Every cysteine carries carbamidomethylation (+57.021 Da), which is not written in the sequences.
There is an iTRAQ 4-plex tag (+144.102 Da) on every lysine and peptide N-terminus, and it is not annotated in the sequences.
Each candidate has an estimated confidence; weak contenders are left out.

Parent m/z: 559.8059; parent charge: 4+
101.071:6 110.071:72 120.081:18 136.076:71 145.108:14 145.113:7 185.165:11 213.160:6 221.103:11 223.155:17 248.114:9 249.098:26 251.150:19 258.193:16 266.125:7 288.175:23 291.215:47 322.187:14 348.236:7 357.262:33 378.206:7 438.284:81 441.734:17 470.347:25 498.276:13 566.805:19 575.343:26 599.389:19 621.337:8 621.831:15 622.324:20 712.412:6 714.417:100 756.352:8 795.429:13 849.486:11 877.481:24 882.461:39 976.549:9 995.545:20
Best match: IVIEDYVQHLSGYHFK - 0.99
Mods: only the fixed ones
Chemical formula: C100[13C]6H158N24[15N]2O27
Calculated mass: 2235.1932 Da
Taxon: Mus musculus
Order not shown by the fragments: G12-Y13
Fragment annotation: y1+ at 291.215, y2+ at 438.284, y3+ at 575.343, y3++ at 288.175, y5+ at 795.429, y6+ at 882.461, y6++ at 441.734, y7+ at 995.545, y7++ at 498.276, y8++ at 566.805, y8+++ at 378.206, b1+ at 258.193, b2+ at 357.262, b3+ at 470.347, b4+ at 599.389, b5+ at 714.417, b6+ at 877.481, b7+ at 976.549, b9++ at 621.337, y9-H2O++ at 621.831, y9-NH3++ at 622.324, a6+ at 849.486, internal VI-CO at 185.165, internal VI at 213.160, internal HL-CO at 223.155, internal HL at 251.150, internal QH at 266.125, Q immonium at 101.071, H immonium at 110.071, F immonium at 120.081, Y immonium at 136.076, whole tag at 145.108

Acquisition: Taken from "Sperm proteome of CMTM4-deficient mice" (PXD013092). The sample comes from Mus musculus. Experimental condition: material: sperm; itraq mix: Cmtm4 knockout and wild type. Enzymatic digestion was performed using trypsin. The spectra were recorded on Q Exactive.